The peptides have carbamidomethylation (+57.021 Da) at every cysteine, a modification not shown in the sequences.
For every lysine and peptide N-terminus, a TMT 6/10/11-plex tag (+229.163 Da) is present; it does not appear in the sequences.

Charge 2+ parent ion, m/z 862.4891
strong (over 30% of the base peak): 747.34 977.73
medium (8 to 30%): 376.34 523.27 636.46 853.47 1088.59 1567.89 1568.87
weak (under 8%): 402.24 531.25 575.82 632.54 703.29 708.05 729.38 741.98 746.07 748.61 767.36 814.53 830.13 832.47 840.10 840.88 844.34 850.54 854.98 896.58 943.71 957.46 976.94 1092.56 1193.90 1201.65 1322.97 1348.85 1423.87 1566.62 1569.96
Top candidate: ATETDPLMLFK
Confidence in the match: confident
Elemental formula: C73[13C]8H132N14[15N]2O22S
Monoisotopic mass: 1722.9632 Da
Mass error: +0.3 ppm
Precursor neutral mass: 1722.964 Da
Fragment annotation: y_1 (376.34); b_2 (402.24); y_2 (523.27); b_3 (531.25); b_4 (632.54); y_3 (636.46); b_5-18 (729.38); b_5 (747.34); y_4 (767.36); b_6 (844.34); precursor-18(2+) (853.47); b_7 (957.46); y_6 (977.73); b_8 (1088.59); y_7 (1092.56); y_8 (1193.90); b_9 (1201.65); b_10 (1348.85); y_10 (1423.87)

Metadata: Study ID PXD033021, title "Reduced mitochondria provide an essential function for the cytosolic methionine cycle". Taxonomy: Paratrimastix pyriformis. Sample conditions: material: cells; tmt channels: differential centrifugation subcellular fractions (LOPIT). Digested with trypsin. Mass spectrometer Orbitrap Fusion, fragmentation CID. The fragment scans are low resolution (about ±0.5 m/z).